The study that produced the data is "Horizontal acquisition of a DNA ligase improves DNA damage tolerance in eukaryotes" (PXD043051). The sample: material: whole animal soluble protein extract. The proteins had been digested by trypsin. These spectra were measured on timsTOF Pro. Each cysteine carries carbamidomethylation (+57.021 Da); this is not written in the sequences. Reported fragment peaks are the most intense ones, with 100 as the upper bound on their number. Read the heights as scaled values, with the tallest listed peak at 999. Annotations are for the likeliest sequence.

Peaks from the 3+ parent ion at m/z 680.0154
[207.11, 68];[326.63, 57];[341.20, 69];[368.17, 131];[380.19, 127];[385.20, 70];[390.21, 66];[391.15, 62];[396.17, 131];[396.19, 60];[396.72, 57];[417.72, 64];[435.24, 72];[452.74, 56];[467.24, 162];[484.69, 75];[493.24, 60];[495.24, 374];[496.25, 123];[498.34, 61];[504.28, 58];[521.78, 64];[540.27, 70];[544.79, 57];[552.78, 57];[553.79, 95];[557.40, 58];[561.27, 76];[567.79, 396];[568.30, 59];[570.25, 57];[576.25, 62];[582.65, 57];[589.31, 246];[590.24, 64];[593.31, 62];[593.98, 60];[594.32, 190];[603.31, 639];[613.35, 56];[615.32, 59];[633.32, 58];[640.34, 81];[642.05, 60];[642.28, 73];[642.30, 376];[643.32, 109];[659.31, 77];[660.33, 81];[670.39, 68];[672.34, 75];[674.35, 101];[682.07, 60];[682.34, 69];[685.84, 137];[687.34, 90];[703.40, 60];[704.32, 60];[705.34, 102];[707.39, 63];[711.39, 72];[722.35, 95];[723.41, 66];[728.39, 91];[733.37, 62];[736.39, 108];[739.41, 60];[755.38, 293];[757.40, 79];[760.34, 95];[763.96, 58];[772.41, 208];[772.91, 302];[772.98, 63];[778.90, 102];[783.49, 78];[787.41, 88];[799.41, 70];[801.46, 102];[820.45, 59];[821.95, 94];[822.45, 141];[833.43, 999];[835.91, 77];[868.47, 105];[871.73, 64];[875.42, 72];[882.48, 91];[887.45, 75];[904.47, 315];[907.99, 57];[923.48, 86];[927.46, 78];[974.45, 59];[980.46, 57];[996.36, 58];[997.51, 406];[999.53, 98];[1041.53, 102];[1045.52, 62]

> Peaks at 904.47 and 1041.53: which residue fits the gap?
Gap of 137.06 observed, consistent with residue mass 137.06 for histidine (H).

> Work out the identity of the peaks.
y3 = 341.20, y5 = 589.31, y6 = 736.39, y7 = 833.43, y8 = 904.47, y8++ = 452.74, y9 = 1041.53, y13++ = 772.41, y14++ = 821.95, y15+++ = 593.98, b3 = 396.17, b4 = 495.24, b5 = 642.30, b6 = 755.38, b7 = 868.47, b8 = 997.51, b9++ = 567.79, b10++ = 603.31, y8-NH3 = 887.45, y11-H2O++ = 633.32, b11-NH3++ = 643.32, a3 = 368.17, a4 = 467.24, p-NH3+++ = 674.35, internal-PFFT = 493.24, y13++ 13C = 772.91, y14++ 13C = 822.45

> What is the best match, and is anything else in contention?
  (-17.03)-QFHVFILEHAPFFTGHK (prob. 0.99)